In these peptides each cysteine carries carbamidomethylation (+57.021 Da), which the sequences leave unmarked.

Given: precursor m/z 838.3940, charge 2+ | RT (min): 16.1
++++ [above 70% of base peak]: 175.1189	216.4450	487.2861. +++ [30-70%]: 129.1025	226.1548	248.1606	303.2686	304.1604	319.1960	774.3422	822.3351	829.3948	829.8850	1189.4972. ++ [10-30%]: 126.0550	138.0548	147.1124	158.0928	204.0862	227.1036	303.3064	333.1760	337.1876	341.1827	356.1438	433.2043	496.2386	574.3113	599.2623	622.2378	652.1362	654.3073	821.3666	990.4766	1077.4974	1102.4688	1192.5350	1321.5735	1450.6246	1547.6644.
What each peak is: y1 +K (147.1124), y2 +T (248.1606), y3 +A (319.1960), y5 +PA (487.2861), y6 +S (574.3113), y10 (990.4766), y11 +S (1077.4974), y12 +D (1192.5350), y13 +E (1321.5735), y14 +E (1450.6246), y15 +P (1547.6644), y15^2 (774.3422), b2 +KP (226.1548), b5 +EED (599.2623), b10 (1102.4688), b11 +S (1189.4972), y1-H2O (129.1025), b3-H2O (337.1876), parent-H2O^2 (829.3948), parent-NH3^2 (829.8850), int(PE) (227.1036), int(PAAT) (341.1827), int(PEE) (356.1438)
Proposed peptide: KPEEDSSSNQSPAATK [very high]
PTMs: none
Molecular formula: C67H110N20O30
Calculated monoisotopic mass: 1674.7697 Da
Mass error: +2.3 ppm
Matched intensity: 58%
Bond coverage: 11 of 15
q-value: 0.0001
Organism: Homo sapiens
Measured neutral mass: 1674.773 Da
Stretches of unproven order: S7-Q10, P12-A13

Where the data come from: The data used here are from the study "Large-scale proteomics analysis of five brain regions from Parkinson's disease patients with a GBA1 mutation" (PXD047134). Sample organism: Homo sapiens. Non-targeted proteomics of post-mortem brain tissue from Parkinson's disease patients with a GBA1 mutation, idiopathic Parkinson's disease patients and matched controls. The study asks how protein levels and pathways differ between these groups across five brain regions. The sample: material: brain tissue; clinical group: idiopathic Parkinson's disease. Digestion of the proteins employed trypsin. Setup: Q Exactive HF, HCD.